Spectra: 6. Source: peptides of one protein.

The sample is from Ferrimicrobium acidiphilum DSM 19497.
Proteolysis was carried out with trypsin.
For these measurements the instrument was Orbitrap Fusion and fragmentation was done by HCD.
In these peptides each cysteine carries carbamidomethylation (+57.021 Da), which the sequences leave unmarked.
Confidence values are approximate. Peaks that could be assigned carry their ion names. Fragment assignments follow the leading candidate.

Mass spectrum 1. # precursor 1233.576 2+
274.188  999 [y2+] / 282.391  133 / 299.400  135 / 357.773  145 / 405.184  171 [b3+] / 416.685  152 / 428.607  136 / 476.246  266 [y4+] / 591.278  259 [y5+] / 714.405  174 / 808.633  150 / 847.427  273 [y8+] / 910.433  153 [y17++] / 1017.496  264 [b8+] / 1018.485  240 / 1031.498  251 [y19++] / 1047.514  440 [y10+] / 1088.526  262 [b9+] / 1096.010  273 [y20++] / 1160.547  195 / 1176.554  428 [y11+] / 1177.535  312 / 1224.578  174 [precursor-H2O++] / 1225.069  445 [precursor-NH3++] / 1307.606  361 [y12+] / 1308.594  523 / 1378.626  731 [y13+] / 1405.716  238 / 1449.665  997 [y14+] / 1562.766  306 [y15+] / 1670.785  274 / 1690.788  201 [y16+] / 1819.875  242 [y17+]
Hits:
1) FQELEEQLAAMEAEGAKDSDVR (prob. 99%)

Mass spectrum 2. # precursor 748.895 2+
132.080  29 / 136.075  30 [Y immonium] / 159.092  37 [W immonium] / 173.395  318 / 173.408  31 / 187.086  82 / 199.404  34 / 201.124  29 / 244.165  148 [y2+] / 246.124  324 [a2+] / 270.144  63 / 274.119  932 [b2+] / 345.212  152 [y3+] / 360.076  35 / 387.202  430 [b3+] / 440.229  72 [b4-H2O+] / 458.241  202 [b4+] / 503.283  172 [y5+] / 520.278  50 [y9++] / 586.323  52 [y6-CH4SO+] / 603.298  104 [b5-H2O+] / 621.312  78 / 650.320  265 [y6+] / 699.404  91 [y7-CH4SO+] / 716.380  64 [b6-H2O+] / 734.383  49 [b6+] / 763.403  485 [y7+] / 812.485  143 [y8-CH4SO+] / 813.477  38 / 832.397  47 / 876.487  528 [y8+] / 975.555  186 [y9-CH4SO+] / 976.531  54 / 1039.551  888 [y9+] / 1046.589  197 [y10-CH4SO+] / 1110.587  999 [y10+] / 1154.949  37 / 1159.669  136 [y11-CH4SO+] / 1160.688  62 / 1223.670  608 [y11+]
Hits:
1) SWLAYLLM[Oxidation]GTTPK (prob. 99%)

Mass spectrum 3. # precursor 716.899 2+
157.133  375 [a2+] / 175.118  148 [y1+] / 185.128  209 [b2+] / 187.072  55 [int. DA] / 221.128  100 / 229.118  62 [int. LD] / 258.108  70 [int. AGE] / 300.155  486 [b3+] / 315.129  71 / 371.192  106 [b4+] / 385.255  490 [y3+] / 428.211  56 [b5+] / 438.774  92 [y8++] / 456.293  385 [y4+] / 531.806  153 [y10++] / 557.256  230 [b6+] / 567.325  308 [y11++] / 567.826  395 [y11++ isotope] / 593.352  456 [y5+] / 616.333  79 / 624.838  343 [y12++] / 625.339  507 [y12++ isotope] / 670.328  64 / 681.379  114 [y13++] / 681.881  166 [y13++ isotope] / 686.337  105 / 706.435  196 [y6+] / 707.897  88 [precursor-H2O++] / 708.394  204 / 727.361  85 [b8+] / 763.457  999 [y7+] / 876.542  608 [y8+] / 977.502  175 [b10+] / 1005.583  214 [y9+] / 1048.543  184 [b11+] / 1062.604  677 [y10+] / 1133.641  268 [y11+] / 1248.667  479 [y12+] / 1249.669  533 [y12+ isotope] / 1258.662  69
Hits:
1) ALDAGELGLHAPIR (prob. 99%)

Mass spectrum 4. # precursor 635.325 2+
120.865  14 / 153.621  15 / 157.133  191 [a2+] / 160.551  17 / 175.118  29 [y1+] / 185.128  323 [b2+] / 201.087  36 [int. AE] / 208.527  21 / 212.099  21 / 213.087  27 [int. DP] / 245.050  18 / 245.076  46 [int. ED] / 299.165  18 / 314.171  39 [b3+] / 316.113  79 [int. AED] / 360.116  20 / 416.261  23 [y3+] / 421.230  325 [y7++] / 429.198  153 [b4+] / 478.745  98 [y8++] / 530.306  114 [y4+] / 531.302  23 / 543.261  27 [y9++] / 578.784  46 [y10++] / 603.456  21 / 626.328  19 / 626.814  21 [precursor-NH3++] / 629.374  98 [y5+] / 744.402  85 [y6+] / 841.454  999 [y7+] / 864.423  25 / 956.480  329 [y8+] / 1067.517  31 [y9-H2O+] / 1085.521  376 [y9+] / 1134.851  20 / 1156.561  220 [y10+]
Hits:
1) IAEDPDVNQIR (prob. 99%)

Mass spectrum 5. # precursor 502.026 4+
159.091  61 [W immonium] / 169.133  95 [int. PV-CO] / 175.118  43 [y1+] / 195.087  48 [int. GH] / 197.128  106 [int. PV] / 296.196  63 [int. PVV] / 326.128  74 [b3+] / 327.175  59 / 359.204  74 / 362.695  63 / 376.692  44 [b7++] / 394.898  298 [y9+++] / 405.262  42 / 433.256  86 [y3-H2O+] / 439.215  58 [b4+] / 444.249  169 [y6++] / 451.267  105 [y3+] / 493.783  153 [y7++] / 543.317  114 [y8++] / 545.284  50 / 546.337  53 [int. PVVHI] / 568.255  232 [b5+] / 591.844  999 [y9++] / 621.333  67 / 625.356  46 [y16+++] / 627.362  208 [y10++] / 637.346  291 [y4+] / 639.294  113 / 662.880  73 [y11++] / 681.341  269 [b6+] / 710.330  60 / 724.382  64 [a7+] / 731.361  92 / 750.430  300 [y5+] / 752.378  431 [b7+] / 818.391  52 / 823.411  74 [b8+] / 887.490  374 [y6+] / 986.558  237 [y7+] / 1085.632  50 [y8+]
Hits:
1) MGHIELAAPVVHIWYLR (prob. 99%)
Likely also present: WSWWPSR (2+), giving y3+ (359.204); y4+ (545.284); y5+ (731.361); y6+ (818.391)

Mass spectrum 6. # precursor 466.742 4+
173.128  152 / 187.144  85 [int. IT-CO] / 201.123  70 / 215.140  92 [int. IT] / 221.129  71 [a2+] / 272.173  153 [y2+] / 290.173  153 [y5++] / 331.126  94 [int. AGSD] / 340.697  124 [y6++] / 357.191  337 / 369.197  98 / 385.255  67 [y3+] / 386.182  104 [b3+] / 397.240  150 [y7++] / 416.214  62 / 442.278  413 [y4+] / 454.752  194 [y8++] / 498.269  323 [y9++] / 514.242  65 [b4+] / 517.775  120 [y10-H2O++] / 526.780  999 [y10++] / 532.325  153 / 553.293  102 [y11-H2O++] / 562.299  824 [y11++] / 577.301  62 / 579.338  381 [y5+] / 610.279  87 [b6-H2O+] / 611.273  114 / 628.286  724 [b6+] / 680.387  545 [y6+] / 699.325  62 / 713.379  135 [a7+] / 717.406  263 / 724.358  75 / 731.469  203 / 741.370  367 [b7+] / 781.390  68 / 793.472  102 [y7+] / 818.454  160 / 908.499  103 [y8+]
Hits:
1) TFHQGGIAGSDITHGLPR (prob. 99%)

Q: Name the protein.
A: DNA-directed RNA polymerase subunit beta' (rpoC, A0A0D8FX28).

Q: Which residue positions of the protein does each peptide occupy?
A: MGHIELAAPVVHIWYLR (92-108), SWLAYLLMGTTPK (112-124), FQELEEQLAAMEAEGAKDSDVR (181-202), ALDAGELGLHAPIR (630-643), IAEDPDVNQIR (944-954), TFHQGGIAGSDITHGLPR (1007-1024).

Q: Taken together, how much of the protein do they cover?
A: 7% of the protein: 95 of 1281 residues.